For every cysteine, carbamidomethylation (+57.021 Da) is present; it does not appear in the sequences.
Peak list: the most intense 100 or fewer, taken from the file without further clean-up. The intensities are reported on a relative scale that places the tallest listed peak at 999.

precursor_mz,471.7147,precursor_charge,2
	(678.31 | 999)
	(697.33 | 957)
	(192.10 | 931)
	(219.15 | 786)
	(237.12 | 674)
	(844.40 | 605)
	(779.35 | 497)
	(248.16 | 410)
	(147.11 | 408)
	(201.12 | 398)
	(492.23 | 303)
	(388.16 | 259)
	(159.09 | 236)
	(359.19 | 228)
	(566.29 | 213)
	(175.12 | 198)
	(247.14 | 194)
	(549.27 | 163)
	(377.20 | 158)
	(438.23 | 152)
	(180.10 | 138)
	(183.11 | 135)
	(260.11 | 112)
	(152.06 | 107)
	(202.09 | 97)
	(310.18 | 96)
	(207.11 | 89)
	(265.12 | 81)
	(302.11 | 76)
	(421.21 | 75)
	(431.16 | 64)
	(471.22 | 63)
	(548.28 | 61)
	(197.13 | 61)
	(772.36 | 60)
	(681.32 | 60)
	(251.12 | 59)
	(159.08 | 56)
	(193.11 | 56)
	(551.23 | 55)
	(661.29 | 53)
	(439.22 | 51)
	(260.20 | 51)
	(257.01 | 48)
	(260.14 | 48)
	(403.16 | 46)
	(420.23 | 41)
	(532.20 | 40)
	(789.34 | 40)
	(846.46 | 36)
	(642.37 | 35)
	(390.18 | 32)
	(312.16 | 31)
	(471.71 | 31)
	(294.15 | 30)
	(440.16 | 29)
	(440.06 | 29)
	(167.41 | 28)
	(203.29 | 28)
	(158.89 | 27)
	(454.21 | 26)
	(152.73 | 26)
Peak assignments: 678.31 is y(5)+, 237.12 is a(2)+, 779.35 is y(6)+, 248.16 is y(2)+, 147.11 is y(1)+, 492.23 is y(4)+, 159.09 is immonium W, 359.19 is y(3)-H2O+, 377.20 is y(3)+, 265.12 is b(2)+, 431.16 is internal-WDE, 532.20 is internal-TWDE, 390.18 is y(6)++
Candidate peptides:
1. YTWDETK, probability 99%
Mods: none | Formula: C43H59N9O15 | Theoretical neutral mass: 941.4131 Da | Mass error: +1.9 ppm | Explained intensity: 37% | Source protein: Nucleolar protein 16 (nol-16, Q94402) | Organism: Caenorhabditis elegans | Precursor neutral mass: 941.415 Da | Order not fixed by the main ion series: none

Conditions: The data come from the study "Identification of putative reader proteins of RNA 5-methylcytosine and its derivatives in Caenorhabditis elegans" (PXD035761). Species sampled: Caenorhabditis elegans. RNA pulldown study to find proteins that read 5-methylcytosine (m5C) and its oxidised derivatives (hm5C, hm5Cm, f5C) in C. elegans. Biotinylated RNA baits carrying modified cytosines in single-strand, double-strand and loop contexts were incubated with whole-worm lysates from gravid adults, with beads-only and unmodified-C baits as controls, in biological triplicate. Recorded for this sample: material: whole worm lysate, RNA bait pulldown; time: gravid adult; medium: NGM plates with E. coli HB101. The digest was prepared with trypsin. Mass spectrometer: Q Exactive. Charge deconvolution was applied to those fragments whose charge was readable.